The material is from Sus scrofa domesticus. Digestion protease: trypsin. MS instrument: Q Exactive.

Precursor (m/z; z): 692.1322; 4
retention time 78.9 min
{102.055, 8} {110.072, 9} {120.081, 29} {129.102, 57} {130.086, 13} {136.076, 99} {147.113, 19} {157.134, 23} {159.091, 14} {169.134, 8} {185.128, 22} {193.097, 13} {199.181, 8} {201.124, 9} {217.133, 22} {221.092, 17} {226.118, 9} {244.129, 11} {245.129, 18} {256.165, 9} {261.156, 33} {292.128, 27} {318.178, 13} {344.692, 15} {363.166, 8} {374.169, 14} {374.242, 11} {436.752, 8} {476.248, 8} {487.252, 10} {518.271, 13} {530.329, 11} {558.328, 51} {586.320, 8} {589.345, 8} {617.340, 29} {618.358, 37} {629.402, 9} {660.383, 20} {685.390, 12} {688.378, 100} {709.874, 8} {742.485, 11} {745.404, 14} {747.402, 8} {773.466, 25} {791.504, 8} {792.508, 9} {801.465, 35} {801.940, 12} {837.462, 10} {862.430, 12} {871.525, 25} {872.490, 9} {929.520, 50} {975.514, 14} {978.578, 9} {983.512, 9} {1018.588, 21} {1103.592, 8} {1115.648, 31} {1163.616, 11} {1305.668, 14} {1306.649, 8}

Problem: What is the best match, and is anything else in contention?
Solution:
* RPYTVAIAGYALALSDKLDEPFLNK 0.90

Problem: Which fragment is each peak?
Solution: 688.38 [b6+]; 136.08 [imm. Y]; 129.10 [y1-H2O+]; 929.52 [b9+]; 618.36 [y5+]; 801.47 [b7+]; 261.16 [y2+]; 617.34 [b5+]; 120.08 [imm. F]; 292.13 [int. AGY]; 773.47 [a7+]; 157.13 [int. AI-CO]; 185.13 [int. AI]; 217.13 [int. PF-CO]; 660.38 [a6+]; 147.11 [y1+]; 245.13 [int. PF]; 221.09 [int. GY]; 344.69 [b6++]; 975.51 [y8+]; 1305.67 [y11+]; 745.40 [y13++]; 374.17 [int. EPF]; 130.09 [y1-NH3+]; 193.10 [int. GY-CO]; 518.27 [b4+]; 862.43 [y7+]; 801.94 [y14++]; 1163.62 [b11+]; 374.24 [y3+]; 244.13 [y2-NH3+]; 837.46 [y15++]; 487.25 [int. EPFL]; 872.49 [b8+]; 201.12 [int. TV]; 256.17 [int. AIA]; 747.40 [y6+]; 436.75 [b8++]; 589.35 [a5+]; 102.06 [imm. E]; 709.87 [y12++]; 363.17 [int. AGYA]